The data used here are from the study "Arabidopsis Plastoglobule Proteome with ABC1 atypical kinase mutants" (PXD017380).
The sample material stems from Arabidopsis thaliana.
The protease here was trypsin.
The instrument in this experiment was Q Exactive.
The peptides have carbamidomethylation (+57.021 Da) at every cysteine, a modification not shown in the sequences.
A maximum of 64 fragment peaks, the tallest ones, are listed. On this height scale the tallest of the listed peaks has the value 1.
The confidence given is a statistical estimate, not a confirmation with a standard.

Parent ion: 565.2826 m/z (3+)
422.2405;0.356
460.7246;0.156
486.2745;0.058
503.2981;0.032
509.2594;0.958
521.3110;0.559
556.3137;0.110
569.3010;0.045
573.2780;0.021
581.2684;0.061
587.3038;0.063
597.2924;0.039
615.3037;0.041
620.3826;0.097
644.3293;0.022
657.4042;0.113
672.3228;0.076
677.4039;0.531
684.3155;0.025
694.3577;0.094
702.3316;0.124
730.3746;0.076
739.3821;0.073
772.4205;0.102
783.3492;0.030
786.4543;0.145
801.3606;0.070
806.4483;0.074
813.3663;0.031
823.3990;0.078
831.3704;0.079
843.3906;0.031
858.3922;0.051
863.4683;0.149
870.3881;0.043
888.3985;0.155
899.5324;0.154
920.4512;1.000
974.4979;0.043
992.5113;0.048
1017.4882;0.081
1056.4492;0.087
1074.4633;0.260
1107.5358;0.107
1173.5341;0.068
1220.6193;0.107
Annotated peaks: 422.2405 is y4, 521.3110 is y5, 620.3826 is y6, 677.4039 is y7, 806.4483 is y8, 863.4683 is y9, 992.5113 is y10, 1107.5358 is y11, 1220.6193 is y12, 739.3821 is y14++, 587.3038 is b5, 702.3316 is b6, 831.3704 is b7, 888.3985 is b8, 1074.4633 is b10, 1173.5341 is b11, 974.4979 is y10-H2O, 730.3746 is y14-H2O++, 569.3010 is b5-H2O, 684.3155 is b6-H2O, 813.3663 is b7-H2O, 870.3881 is b8-H2O, 1056.4492 is b10-H2O
Ranked matches:
  SEEKLDEGEGVVGAFK - confident, 99%
Calculated mass: 1692.8206 Da
Precursor mass error: +3.1 ppm
Observed mass: 1692.826 Da
Cleavage: one end was not made by the enzyme